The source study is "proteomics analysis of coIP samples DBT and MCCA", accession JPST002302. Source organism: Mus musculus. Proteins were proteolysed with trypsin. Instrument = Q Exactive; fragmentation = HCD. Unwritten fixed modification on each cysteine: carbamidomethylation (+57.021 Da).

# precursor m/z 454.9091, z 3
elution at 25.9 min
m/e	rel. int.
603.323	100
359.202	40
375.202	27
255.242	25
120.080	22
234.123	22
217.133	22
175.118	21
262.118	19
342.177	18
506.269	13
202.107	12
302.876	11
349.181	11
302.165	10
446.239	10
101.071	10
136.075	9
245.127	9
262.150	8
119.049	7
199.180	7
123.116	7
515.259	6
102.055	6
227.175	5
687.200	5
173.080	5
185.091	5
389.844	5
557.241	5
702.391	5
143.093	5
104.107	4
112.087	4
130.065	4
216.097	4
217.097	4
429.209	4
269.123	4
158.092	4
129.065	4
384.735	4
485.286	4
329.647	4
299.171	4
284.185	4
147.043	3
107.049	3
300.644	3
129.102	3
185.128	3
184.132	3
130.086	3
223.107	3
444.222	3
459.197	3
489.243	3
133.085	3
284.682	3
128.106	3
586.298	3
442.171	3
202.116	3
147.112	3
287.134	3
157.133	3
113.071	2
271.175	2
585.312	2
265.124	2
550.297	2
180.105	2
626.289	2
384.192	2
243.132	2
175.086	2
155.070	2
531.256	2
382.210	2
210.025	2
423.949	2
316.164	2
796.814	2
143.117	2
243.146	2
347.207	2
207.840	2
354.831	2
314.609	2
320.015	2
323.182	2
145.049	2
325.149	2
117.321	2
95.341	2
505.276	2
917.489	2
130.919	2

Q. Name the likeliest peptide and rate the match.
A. NFLASQVPFPSR
Certainty: 99%

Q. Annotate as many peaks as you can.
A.
101.071,imm(Q)
112.087,imm(R-17)
120.080,imm(F)
157.133,int(LA-28)
158.092,y1-17
175.118,y1
180.105,y3^2+
185.091,int(PS)
185.128,int(LA)
216.097,int(SQ)
234.123,a2
245.127,y2-17
262.118,b2
262.150,y2
269.123,int(ASQ-18)
287.134,int(ASQ)
302.165,y5^2+
342.177,y3-17
347.207,a3
359.202,y3
375.202,b3
429.209,b4-17
446.239,b4
489.243,y4-17
506.269,y4
515.259,b5-18
585.312,y5-18
586.298,y5-17
603.323,y5
702.391,y6
917.489,y8